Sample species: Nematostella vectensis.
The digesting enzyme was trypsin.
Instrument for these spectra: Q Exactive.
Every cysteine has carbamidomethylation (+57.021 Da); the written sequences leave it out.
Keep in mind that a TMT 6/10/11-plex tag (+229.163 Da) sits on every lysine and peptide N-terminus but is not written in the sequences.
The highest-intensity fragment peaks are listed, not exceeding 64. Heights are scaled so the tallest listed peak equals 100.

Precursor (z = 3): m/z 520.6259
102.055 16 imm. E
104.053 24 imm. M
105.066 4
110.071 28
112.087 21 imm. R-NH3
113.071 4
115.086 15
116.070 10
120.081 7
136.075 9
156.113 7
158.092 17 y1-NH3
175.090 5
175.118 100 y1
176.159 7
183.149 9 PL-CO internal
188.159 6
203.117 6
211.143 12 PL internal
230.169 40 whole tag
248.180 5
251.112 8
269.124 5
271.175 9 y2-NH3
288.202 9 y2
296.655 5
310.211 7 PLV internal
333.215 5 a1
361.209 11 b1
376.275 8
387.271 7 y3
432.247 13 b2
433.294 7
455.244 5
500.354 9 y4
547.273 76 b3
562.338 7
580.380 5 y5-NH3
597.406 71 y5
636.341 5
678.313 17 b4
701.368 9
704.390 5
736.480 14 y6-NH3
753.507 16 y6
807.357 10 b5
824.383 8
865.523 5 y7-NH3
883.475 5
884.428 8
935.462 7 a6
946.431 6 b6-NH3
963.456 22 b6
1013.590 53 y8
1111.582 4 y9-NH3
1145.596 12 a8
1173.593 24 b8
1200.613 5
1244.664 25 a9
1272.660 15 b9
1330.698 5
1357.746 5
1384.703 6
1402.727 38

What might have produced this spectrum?
MADMERPLVLR (firm, 99%)

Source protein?
Uncharacterized protein (NEMVEDRAFT_v1g103035, A7S3I3), residues 207 to 217.